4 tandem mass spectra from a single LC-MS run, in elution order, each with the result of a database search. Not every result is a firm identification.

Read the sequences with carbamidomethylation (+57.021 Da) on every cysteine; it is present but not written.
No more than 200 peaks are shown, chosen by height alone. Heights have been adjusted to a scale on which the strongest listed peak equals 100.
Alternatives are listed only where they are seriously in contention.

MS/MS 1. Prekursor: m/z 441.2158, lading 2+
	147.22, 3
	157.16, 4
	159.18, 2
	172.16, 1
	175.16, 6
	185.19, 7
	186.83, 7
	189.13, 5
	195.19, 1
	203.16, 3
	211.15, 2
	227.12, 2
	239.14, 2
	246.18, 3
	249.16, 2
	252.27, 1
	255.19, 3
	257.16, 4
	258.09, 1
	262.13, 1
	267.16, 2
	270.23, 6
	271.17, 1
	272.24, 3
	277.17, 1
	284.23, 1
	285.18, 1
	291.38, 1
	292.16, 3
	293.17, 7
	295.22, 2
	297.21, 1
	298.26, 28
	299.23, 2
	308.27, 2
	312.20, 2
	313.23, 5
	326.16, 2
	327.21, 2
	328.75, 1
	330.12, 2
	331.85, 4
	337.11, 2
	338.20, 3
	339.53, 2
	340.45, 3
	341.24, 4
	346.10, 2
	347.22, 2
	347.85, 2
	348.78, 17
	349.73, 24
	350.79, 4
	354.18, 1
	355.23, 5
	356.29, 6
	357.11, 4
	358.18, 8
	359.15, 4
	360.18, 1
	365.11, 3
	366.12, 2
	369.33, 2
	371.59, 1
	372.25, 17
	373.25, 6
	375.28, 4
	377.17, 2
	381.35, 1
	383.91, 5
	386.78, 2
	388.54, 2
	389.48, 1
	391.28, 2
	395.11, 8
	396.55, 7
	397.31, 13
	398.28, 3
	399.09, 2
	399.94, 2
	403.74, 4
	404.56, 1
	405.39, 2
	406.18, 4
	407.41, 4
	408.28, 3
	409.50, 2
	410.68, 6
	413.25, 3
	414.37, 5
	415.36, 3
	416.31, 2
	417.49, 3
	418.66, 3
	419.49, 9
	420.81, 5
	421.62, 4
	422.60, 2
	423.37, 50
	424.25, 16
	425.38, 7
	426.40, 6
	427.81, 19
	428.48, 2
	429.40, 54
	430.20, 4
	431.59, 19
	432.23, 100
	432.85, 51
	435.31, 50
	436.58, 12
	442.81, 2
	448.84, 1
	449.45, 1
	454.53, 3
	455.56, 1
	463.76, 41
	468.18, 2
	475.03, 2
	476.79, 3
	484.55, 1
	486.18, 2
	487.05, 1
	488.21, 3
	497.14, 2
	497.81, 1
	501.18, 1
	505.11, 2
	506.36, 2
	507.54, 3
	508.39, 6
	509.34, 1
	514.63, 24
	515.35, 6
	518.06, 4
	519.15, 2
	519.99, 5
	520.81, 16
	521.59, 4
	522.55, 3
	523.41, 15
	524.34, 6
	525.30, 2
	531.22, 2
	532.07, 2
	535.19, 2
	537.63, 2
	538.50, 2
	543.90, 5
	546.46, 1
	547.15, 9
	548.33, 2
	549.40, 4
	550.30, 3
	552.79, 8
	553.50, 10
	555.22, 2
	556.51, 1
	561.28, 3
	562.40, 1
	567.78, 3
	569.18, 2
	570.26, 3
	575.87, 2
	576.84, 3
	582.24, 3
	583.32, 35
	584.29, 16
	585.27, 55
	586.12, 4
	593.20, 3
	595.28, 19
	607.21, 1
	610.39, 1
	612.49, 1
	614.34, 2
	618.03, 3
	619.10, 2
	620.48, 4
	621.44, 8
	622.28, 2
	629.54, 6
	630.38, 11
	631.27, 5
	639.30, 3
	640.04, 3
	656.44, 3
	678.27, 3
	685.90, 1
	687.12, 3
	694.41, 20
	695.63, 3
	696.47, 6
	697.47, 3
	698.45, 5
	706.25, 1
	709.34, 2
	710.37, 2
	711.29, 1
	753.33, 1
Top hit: no reliable match

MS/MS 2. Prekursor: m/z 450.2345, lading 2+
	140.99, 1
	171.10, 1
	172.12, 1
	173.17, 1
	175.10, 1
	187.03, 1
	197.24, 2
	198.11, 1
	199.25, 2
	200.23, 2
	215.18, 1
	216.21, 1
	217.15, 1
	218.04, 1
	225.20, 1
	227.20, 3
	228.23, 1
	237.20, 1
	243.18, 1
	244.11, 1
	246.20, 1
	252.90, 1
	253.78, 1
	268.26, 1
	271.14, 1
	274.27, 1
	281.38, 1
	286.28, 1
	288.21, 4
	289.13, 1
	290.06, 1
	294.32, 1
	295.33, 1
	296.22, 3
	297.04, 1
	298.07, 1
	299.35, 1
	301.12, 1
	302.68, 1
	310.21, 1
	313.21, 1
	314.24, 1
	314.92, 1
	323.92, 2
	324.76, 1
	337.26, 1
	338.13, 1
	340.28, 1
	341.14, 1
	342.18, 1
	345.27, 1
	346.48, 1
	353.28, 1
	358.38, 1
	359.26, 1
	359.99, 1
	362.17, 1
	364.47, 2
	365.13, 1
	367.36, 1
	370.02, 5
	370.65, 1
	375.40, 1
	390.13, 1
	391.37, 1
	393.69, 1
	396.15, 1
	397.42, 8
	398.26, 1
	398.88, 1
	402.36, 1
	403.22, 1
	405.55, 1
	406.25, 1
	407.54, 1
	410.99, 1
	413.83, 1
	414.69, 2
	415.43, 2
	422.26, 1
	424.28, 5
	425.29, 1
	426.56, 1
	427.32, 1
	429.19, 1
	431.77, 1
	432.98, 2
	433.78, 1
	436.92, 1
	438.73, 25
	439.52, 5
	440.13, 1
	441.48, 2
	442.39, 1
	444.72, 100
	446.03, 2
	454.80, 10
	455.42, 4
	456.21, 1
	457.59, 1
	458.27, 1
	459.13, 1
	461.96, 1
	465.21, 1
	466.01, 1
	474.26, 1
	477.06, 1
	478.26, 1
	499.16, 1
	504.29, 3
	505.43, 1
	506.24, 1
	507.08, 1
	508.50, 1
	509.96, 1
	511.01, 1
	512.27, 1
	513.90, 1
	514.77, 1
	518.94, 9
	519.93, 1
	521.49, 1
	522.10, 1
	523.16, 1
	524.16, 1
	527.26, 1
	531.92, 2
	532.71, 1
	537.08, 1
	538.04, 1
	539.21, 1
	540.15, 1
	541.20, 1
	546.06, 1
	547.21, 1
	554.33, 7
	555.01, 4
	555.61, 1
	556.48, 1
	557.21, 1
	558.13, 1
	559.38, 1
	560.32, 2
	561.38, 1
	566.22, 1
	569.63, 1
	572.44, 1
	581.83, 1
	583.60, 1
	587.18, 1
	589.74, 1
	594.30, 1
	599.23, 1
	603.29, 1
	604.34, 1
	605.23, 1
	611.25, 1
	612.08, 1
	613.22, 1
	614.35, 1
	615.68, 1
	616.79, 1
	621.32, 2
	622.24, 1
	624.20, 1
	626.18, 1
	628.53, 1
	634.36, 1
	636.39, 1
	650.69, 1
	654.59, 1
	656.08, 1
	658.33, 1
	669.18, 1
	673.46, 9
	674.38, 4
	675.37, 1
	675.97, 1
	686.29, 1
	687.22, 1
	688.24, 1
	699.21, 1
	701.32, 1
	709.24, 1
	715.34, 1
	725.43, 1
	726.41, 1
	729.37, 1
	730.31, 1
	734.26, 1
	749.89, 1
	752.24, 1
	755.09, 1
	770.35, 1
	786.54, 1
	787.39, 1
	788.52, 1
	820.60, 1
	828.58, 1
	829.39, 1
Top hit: none found

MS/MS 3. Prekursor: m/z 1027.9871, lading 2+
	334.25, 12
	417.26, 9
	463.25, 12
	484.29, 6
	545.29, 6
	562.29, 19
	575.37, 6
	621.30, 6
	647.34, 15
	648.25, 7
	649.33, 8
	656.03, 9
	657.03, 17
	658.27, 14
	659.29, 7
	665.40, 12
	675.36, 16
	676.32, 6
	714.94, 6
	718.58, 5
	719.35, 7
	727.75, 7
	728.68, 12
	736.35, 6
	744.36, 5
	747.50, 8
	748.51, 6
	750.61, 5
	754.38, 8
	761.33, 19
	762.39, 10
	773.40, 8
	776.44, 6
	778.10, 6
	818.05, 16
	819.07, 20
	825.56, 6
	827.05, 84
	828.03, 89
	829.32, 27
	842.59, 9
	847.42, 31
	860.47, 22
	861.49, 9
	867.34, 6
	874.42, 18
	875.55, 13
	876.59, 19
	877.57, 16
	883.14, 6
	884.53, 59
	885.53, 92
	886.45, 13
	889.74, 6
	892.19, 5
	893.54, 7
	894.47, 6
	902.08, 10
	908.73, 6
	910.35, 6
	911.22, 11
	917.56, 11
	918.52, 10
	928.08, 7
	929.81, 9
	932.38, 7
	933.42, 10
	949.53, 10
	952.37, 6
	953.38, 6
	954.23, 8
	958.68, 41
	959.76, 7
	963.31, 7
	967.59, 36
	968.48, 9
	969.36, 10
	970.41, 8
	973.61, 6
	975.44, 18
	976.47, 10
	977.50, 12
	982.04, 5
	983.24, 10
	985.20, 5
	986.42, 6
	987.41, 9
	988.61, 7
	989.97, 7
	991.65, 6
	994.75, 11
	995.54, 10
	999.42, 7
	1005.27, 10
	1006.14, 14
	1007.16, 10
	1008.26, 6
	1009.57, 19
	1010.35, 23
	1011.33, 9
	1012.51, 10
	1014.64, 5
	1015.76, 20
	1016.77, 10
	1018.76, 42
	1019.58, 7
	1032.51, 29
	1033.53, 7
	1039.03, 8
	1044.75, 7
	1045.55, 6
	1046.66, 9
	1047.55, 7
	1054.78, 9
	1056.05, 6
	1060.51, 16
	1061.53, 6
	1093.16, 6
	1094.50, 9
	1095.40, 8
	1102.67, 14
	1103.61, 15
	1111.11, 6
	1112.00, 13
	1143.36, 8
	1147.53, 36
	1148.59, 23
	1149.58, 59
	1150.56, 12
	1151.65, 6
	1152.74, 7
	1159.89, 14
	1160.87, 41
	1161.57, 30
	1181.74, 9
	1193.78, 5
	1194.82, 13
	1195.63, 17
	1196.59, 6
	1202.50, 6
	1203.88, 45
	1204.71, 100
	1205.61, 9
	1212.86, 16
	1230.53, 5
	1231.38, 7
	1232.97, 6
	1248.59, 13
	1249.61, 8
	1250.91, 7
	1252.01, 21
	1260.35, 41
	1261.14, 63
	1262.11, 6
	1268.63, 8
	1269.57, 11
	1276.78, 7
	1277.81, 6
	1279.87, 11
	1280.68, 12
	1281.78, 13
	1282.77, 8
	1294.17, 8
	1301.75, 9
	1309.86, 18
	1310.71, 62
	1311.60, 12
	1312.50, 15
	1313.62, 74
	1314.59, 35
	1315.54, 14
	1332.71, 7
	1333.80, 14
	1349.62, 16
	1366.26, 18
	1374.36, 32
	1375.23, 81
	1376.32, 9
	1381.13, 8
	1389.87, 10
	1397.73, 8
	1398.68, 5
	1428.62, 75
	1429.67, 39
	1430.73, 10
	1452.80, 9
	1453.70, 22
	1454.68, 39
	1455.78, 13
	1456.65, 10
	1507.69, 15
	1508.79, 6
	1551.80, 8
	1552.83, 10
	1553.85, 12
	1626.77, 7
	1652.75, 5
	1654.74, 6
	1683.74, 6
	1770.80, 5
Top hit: LYDGVSATSTWLNDVEER
Assignment confidence: 0.90
Modifications: none
Formula: C89H135N23O33
Protein: Nesprin-1 (Syne1, Q6ZWR6)
Taxon: Mus musculus
Order not shown by the fragments: L1-V5, S6-A7, D14-R18
Explained peaks:
- 647.34: y5
- 761.33: y6
- 874.42: y7
- 1060.51: y8
- 1161.57: y9
- 1248.59: y10
- 1349.62: y11
- 675.36: y11(2+)
- 1507.69: y13
- 1181.74: b11
- 744.36: y6-NH3
- 1230.53: y10-H2O
- 977.50: b10-H2O
- 1018.76: p-H2O(2+)
- 648.25: y5 iso1
- 762.39: y6 iso1
- 875.55: y7 iso1
- 1061.53: y8 iso1
- 1249.61: y10 iso1
- 1508.79: y13 iso1

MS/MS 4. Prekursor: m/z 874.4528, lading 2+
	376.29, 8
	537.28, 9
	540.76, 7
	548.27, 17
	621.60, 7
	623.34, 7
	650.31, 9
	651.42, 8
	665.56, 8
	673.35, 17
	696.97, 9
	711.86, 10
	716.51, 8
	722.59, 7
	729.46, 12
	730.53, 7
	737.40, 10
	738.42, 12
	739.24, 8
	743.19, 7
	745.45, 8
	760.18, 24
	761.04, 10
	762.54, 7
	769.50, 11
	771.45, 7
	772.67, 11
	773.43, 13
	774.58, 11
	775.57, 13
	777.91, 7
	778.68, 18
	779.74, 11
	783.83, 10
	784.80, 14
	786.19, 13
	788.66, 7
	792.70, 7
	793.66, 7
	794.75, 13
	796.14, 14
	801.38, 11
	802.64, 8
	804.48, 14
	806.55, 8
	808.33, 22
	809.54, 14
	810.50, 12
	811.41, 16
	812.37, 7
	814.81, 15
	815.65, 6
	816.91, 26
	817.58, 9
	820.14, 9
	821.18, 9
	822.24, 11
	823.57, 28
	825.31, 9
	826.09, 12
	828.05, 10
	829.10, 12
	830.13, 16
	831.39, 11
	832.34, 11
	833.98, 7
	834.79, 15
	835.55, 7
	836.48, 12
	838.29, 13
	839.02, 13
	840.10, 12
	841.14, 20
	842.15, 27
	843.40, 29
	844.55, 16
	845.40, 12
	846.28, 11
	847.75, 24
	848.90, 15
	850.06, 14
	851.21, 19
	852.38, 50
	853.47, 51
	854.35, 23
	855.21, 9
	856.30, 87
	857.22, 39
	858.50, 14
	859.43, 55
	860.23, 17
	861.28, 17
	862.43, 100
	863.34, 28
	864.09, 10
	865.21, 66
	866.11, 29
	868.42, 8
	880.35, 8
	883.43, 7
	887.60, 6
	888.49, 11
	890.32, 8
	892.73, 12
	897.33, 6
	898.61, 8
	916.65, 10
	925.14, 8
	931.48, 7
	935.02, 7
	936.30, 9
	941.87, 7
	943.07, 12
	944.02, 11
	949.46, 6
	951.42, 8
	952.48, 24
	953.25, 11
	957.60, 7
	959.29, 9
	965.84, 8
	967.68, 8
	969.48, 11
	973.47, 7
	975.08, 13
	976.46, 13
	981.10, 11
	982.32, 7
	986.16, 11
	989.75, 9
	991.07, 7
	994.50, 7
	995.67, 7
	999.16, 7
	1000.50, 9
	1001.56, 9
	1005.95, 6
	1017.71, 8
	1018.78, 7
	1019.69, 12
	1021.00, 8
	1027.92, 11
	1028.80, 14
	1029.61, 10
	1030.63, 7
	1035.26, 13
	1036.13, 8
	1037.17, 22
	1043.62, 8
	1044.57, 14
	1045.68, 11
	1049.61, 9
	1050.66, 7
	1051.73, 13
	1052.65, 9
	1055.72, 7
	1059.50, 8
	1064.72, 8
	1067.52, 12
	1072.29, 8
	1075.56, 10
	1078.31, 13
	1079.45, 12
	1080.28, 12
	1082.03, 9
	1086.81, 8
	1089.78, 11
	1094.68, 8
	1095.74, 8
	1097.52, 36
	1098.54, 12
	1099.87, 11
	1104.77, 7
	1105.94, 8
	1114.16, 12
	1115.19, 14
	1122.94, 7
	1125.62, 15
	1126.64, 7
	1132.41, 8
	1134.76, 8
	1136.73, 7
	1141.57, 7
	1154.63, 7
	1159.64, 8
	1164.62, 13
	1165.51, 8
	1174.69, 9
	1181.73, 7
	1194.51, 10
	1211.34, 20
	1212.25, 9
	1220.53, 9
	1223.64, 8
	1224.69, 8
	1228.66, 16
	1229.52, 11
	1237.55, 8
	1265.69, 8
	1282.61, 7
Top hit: no peptide assigned

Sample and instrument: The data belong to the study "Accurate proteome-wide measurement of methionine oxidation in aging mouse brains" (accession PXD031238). Taxon: Mus musculus. The study presents a stable-isotope (16O/18O hydrogen peroxide) blocking method, MobB, to quantify low in vivo methionine oxidation proteome-wide. It was applied to brain cortices of young (6 months) and old (20 months) male mice, three animals per age, with isotope titration points and technical replicates. The sample: strain: C57BL/6; material: brain cortex. Protease: trypsin. Mass spectrometer: Orbitrap Fusion Lumos. Fragmentation method: CID. MS2 resolution: low (0.5 m/z tolerance).